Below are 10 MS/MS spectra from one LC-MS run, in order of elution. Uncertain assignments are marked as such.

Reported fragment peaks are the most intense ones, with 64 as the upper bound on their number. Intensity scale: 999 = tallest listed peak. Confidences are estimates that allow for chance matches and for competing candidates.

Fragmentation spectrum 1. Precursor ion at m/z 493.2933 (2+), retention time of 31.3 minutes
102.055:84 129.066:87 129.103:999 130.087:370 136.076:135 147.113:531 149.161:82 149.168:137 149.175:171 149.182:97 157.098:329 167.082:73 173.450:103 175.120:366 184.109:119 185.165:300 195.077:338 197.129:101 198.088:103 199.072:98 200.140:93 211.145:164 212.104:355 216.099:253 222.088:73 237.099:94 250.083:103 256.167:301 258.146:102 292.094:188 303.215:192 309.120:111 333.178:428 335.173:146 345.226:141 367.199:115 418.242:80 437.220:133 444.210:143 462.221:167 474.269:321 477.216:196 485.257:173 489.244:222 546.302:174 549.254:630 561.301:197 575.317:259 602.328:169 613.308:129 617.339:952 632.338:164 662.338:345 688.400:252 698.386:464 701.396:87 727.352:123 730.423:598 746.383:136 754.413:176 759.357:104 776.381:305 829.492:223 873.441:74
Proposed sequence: GVVIAQN[Deamidated]RK
Probability: 0.98
Could also be: none
Peak labels: a2 (129.103), y1-NH3 (130.087), y1 (147.113), b2 (157.098), b3 (256.167), y2 (303.215), y3 (418.242), y4 (546.302), y5 (617.339), y6 (730.423), y7 (829.492)

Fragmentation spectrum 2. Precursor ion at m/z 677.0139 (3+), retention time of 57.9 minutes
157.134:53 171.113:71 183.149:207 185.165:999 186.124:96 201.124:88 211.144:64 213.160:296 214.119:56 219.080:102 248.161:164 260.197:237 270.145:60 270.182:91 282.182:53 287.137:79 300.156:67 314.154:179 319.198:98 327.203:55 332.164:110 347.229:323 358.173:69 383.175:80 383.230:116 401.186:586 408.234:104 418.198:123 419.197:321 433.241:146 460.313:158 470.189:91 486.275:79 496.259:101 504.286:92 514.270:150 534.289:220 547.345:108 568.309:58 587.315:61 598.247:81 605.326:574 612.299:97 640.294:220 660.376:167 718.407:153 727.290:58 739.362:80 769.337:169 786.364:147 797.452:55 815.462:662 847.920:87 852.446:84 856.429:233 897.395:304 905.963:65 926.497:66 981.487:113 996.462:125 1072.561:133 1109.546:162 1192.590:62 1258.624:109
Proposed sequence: [Carbamidomethyl]-IVGIEAMGEEQPIATNATK
Probability: 0.85
Could also be: other (0.15)
Peak labels: b1 (171.113), y2 (248.161), b2 (270.182), internal PIA (282.182), internal ATN (287.137), internal GIE (300.156), y3 (319.198), b3 (327.203), internal ATNA (358.173), internal PIAT (383.230), y8 2+ (408.234), y4 (433.241), y5 (534.289), internal PIATNA (568.309), y6-H2O (587.315), y6 (605.326), y7 (718.407), y8-H2O (797.452), y8 (815.462), y9-NH3 (926.497), y10 (1072.561), y12 (1258.624)

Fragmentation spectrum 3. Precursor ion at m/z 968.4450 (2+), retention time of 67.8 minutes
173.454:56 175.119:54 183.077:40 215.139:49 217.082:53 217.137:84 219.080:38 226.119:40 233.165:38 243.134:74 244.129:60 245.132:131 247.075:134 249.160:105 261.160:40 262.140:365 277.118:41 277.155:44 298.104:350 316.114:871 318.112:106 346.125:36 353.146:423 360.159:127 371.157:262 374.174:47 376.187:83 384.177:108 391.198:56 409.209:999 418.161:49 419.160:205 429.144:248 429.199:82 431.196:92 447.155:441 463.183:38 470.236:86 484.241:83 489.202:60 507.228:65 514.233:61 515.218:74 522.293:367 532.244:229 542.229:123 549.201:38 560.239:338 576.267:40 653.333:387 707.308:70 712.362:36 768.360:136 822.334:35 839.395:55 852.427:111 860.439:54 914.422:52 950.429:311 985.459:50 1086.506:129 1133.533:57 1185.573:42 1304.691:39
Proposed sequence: YLSEEEVTASDLEH[Carbamidomethyl]EK
Probability: 0.40
Could also be: other (0.60)
Peak labels: a2 (249.160), b2 (277.155), y3 (470.236), y5 (712.362), y7 (914.422), y8 (985.459), y9 (1086.506), y10 (1185.573)

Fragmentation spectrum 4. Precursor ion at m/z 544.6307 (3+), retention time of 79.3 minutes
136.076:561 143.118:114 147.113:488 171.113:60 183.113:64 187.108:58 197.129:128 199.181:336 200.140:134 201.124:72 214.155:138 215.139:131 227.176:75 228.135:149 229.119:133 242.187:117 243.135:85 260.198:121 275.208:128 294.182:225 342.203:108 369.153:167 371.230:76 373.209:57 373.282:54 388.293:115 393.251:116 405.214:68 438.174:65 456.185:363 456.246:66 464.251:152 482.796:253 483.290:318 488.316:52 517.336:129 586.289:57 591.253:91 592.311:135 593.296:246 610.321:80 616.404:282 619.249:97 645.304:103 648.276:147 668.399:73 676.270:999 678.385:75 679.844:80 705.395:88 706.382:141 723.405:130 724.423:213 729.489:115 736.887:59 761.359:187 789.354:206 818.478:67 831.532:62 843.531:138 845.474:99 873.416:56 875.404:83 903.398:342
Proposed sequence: RN[Ammonia-loss]DSYGLNIVELKK
Probability: 0.70
Could also be: other (0.30)
Peak labels: imm. Y (136.076), internal GL-CO (143.118), y1 (147.113), internal GL (171.113), internal LN-CO (200.140), internal VE-CO (201.124), internal EL-CO (215.139), internal LN (228.135), internal VE (229.119), internal LK (242.187), internal EL (243.135), y2 (275.208), internal IVE (342.203), b3 (369.153), internal ELK (371.230), y3 (388.293), b4-H2O (438.174), b4 (456.185), internal NIVE (456.246), y4 (517.336), a5 (591.253), y5 (616.404), b5 (619.249), a6 (648.276), b6 (676.270), y6 (729.489), a7 (761.359), b7 (789.354), y7 (843.531), a8 (875.404), b8 (903.398)

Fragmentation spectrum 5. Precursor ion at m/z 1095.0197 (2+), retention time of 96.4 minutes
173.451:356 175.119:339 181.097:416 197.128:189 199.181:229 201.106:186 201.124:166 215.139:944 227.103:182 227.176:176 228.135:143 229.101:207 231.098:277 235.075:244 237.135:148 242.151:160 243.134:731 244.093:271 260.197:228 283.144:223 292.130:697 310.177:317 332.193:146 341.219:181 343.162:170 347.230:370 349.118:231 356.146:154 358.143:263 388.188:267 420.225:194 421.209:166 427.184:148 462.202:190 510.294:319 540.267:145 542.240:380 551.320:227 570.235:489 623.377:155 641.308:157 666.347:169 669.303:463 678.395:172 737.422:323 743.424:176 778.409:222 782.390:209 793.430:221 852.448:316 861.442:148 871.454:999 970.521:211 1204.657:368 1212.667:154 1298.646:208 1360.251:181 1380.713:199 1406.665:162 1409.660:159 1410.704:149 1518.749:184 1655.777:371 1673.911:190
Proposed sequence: EIYQPMEGFNQN[Deamidated]NIYSLK
Probability: 0.90
Could also be: none
Peak labels: a2 (215.139), b2 (243.134), y2 (260.197), internal N[Deamidated]NI (343.162), y3 (347.230), internal PME (358.143), b3-H2O (388.188), y4 (510.294), y5 (623.377), y11-NH3 2+ (641.308), y6 (737.422), y7 (852.448), y11 (1298.646), y12-H2O (1409.660), y14 (1655.777)

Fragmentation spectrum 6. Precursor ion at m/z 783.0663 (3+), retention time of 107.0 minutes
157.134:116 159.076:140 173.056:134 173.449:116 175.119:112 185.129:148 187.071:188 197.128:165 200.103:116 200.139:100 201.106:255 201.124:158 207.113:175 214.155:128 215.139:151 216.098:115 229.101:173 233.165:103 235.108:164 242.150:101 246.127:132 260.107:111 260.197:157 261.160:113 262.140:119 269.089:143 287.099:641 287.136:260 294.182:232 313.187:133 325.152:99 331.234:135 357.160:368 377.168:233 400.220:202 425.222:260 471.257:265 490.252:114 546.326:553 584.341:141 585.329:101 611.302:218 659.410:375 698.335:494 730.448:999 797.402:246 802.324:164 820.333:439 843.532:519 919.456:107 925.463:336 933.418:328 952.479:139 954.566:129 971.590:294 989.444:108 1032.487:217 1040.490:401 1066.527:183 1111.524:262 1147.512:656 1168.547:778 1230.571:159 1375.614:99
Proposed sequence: ASSDSDKEIVDPMQIAISQAIK at M+1
Probability: 0.99
Could also be: none
Peak labels: b2 (159.076), y2 (260.197), internal SQA (287.136), internal QIA (313.187), y3 (331.234), internal PMQ (357.160), internal AISQ (400.220), y5 (546.326), y6 (659.410), y7 (730.448), b8-H2O (802.324), b8 (820.333), y8 (843.532), b9 (933.418), y9-NH3 (954.566), y9 (971.590), b10 (1032.487), b11 (1147.512), b13 (1375.614)

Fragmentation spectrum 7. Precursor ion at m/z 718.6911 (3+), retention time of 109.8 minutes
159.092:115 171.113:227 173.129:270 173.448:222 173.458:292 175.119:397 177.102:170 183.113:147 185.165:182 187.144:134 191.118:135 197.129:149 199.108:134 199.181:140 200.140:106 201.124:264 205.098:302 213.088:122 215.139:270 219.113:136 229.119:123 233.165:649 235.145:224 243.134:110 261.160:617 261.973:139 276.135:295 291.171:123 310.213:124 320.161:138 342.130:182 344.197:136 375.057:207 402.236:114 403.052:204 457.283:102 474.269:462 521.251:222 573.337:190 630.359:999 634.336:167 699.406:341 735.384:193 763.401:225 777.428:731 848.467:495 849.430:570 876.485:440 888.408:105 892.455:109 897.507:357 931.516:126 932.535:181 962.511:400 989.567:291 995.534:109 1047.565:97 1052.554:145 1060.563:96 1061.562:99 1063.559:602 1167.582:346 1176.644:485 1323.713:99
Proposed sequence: YVGLNPDEVN[Deamidated]GFAFGVGIER
Probability: 0.98
Could also be: none
Peak labels: y1 (175.119), a2 (235.145), internal GFA (276.135), b3 (320.161), internal PDE (342.130), y4 (474.269), y5 (573.337), y6 (630.359), y7 (777.428), y8 (848.467), b8 (888.408), y9 (995.534), y10 (1052.554), y11 (1167.582)

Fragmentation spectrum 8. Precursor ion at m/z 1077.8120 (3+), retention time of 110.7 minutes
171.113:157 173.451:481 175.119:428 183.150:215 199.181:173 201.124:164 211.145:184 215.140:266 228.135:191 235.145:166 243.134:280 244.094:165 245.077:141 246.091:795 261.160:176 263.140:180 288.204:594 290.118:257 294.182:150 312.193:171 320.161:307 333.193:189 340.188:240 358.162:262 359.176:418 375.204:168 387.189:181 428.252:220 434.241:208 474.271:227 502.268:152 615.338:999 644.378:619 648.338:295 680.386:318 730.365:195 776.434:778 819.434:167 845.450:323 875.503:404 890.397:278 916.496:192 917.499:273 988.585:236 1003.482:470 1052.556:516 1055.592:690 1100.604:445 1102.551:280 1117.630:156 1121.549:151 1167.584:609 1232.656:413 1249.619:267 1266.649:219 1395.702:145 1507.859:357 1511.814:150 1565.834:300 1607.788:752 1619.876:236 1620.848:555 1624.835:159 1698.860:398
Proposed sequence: N[Deamidated]GEGPSWGSSLFEDNAEYGFGM[Oxidation]HVGVEALR at M+2
Probability: 0.45
Could also be: NGEGPSWGSSLFEDN[Deamidated]AEYGFGM[Oxidation]HVGVEALR at M+2 (0.10); other (0.45)
Peak labels for the leading candidate: y1 (175.119), y2 (288.204), y5 2+ (294.182), y6 (644.378)

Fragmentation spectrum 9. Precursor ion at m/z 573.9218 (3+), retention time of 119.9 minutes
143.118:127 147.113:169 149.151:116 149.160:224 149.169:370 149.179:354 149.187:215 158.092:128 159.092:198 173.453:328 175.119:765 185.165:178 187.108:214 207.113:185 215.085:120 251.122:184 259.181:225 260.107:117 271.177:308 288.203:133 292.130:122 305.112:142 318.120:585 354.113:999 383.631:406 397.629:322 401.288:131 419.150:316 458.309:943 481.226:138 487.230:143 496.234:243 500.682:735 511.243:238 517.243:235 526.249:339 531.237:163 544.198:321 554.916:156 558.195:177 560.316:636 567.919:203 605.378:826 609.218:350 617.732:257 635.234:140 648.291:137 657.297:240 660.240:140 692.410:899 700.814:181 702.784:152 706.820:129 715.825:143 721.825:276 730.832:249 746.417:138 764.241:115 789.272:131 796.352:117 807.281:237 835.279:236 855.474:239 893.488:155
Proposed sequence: GAMFFDSAYSFGIIR and a calcium ion in place of two protons (+37.947 Da), position not fixed by the fragments
Probability: 0.90
Could also be: none
Peak labels: y1-NH3 (158.092), y1 (175.119), b3 (260.107), y2-NH3 (271.177), y2 (288.203), internal SFG (292.130), y3 (401.288), y4 (458.309), y13 3+ (531.237), y14 3+ (554.916), prec-H2O 3+ (567.919), y5 (605.378), y11-H2O 2+ (648.291), y11 2+ (657.297), y6 (692.410), y12-H2O 2+ (721.825), y12 2+ (730.832), y13 2+ (796.352), y7 (855.474)

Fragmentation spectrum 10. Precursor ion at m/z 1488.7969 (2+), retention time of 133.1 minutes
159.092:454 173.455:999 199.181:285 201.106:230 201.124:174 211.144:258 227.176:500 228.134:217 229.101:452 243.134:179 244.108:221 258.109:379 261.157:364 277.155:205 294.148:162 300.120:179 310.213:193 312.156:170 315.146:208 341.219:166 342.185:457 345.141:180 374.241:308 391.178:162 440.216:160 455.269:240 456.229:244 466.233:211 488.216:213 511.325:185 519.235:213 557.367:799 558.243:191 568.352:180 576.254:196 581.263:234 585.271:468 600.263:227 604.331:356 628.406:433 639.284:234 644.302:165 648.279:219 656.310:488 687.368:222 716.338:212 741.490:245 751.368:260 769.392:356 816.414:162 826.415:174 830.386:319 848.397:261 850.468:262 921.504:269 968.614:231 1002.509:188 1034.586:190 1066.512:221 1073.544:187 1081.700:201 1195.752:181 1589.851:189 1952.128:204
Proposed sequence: FGWQESLIPMM[Oxidation]TVSTGIIGAVIAPLVTK at M+1
Probability: 0.45
Could also be: FGWQESLIPM[Oxidation]MTVSTGIIGAVIAPLVTK at M+1 (0.45)
Peak labels for the leading candidate: imm. W (159.092), internal GAV (228.134), internal PLV (310.213), internal GIIG (341.219), internal IPM (342.185), internal QES (345.141), b3 (391.178), internal LIPM (455.269), b4 (519.235), y5 (557.367), internal PMM[Oxidation]TV (576.254), y6 (628.406), b5 (648.279), y7 (741.490), b7-H2O (830.386), b7 (848.397), y10 (968.614), y11 (1081.700)

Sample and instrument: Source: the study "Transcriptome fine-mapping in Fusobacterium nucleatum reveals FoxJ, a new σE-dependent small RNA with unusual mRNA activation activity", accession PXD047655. The sample was prepared from Fusobacterium nucleatum subsp. nucleatum ATCC 23726. Sample conditions: strain: ATCC 23726; material: cells; genome: NZ_CP028109.1. Digestion protease: trypsin. Measured on Orbitrap Fusion (HCD).